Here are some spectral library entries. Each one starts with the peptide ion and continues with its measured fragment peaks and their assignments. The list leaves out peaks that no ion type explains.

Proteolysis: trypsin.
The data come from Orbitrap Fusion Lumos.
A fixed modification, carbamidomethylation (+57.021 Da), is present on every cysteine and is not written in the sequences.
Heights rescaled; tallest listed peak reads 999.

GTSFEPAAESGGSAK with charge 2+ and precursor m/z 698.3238
129.102 54 y1-H2O
147.112 31 y1
159.076 26 b2
169.097 18 internal PA
207.112 89 internal SF-CO
218.150 18 y2
228.098 81 b3-H2O
235.108 52 internal SF
240.135 23 internal PAA
249.123 25 internal FE-CO
277.119 34 internal FE
362.204 23 y4
369.177 38 internal EPAA
375.166 32 b4-H2O
419.226 66 y5
456.210 22 internal PAAES
504.211 26 b5-H2O
506.257 143 y6
617.292 29 y7-H2O
635.296 60 y7
706.336 147 y8
777.372 97 y9
856.415 44 y10-H2O
874.427 999 y10
985.462 87 y11-H2O
1003.471 63 y11
Reliability: 0.99

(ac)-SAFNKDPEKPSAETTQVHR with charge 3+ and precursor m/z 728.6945
175.119 85 y1
183.076 59 b2-H2O
185.091 40 internal PS
199.107 32 internal PE-CO
201.087 22 b2
213.086 21 internal DP
227.102 60 internal PE
243.144 29 internal NK
262.118 32 internal FN
295.150 17 y2-NH3
312.177 40 y2
320.160 29 a3
337.186 20 internal PEK-H2O
342.129 24 internal DPE
348.156 42 b3
355.197 88 internal PEK
358.172 52 internal NKD
385.170 31 internal PSAE
411.244 61 y3
470.223 25 internal KDPE
505.241 42 internal FNKD
539.300 41 y4
640.350 96 y5
687.306 40 b6-H2O
688.295 62 b6-NH3
705.318 213 b6
723.379 17 y6-H2O
741.396 189 y6
797.883 18 y14²⁺
870.438 143 y7
931.409 30 b8
941.473 187 y8
1010.501 37 y9-H2O
1011.485 27 y9-NH3
1028.507 304 y9
1107.548 48 y10-H2O
1108.540 78 y10-NH3
1125.557 999 y10
1253.656 97 y11
1479.748 176 y13
1722.861 43 y15
1836.904 27 y16
Reliability: 0.99

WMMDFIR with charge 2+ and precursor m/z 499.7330
104.053 40 immonium M
112.087 20 immonium R-NH3
120.081 137 immonium F
158.093 35 y1-NH3
159.092 526 immonium W
175.119 227 y1
247.076 44 internal MD
271.177 64 y2-NH3
288.204 77 y2
290.133 151 a2
318.126 39 b2
378.119 54 internal MMD
394.144 78 internal MDF
418.248 41 y3-NH3
435.272 497 y3
525.185 24 internal MMDF
533.273 47 y4-NH3
550.300 286 y4
664.315 33 y5-NH3
681.341 999 y5
812.380 891 y6
Reliability: 0.99

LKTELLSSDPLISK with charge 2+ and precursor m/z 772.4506
130.085 66 y1-NH3
147.113 213 y1
183.150 128 internal PL-CO
211.145 255 internal PL
231.098 173 internal TE
234.146 323 y2
242.187 236 b2
324.229 193 internal PLI
343.233 57 b3
347.230 152 y3
413.203 59 internal SDPL
457.267 58 internal TELL
472.274 75 b4
557.366 999 y5
585.357 94 b5
672.388 63 y6
698.432 69 b6
759.420 82 y7
846.452 300 y8
959.534 258 y9
987.529 118 b9
1072.614 156 y10
1197.663 61 b11
1201.654 98 y11
1302.713 339 y12
Reliability: 0.99

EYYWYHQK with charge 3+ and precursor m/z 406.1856
129.102 88 y1-H2O
130.086 30 y1-NH3
136.076 999 immonium Y
147.113 57 y1
159.092 199 immonium W
257.160 57 y2-H2O
258.145 97 y2-NH3
265.119 57 a2
273.135 25 internal YH-CO
275.171 71 y2
301.129 161 internal YH
322.155 114 internal YW-CO
350.152 42 internal YW
372.676 69 y5-NH3²⁺
412.230 165 y3
429.188 97 internal YHQ
487.209 92 internal WYH
558.267 31 y4-NH3
575.293 238 y4
744.346 16 y5-NH3
761.369 138 y5
Reliability: 0.99

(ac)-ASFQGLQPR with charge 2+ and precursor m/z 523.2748
114.055 14 b1
120.080 419 immonium F
175.119 62 y1
183.077 33 b2-H2O
186.087 19 internal QG
201.087 69 b2
207.113 238 internal SF-CO
235.108 80 internal SF
242.149 12 internal LQ
255.145 111 y2-NH3
272.172 336 y2
276.134 80 internal FQ
299.172 35 internal QGL
320.161 44 a3
330.145 107 b3-H2O
333.156 14 internal FQG
348.156 54 b3
363.167 29 internal SFQ
382.218 23 y3-H2O
383.205 25 y3-NH3
400.231 157 y3
420.189 24 internal SFQG
427.229 24 internal QGLQ
458.205 19 b4-H2O
476.216 17 b4
513.314 94 y4
515.225 22 b5-H2O
533.236 110 b5
553.311 17 y5-NH3
570.335 999 y5
681.368 282 y6-NH3
698.394 774 y6
828.435 25 y7-NH3
845.460 137 y7
932.492 82 y8
Reliability: 0.99